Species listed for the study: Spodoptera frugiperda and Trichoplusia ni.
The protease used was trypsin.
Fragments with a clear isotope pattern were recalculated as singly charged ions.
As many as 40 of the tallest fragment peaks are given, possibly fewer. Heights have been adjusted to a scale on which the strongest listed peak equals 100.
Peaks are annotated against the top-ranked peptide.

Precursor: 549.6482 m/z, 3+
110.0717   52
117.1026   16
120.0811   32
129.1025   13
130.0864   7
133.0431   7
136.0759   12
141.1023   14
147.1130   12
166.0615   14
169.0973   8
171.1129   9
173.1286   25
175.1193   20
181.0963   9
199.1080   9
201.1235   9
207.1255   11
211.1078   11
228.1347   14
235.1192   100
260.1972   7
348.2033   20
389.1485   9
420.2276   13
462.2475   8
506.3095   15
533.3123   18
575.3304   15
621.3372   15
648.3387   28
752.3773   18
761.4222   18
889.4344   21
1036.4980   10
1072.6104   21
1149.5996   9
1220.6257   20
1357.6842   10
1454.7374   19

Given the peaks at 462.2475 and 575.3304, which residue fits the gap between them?
The gap amounts to 113.0829; the matching residue is leucine or isoleucine (L/I) at residue mass 113.0841.

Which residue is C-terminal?
K = lysine.

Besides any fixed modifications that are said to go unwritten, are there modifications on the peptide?
Yes. Present: carbamidomethylation on C12.

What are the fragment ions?
110.0717 [immonium H], 129.1025 [y1-H2O], 130.0864 [y1-NH3], 133.0431 [immonium C(cam)], 147.1130 [y1], 211.1078 [b2-NH3], 228.1347 [b2], 260.1972 [y2], 348.2033 [int(PHI)], 389.1485 [int(DLC(cam))], 420.2276 [y3], 462.2475 [b4], 533.3123 [y4], 575.3304 [b5], 648.3387 [y5], 761.4222 [y6], 1072.6104 [y9]

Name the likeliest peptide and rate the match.
1) VQPHIPTIIDLC(cam)LK | very strong, 99%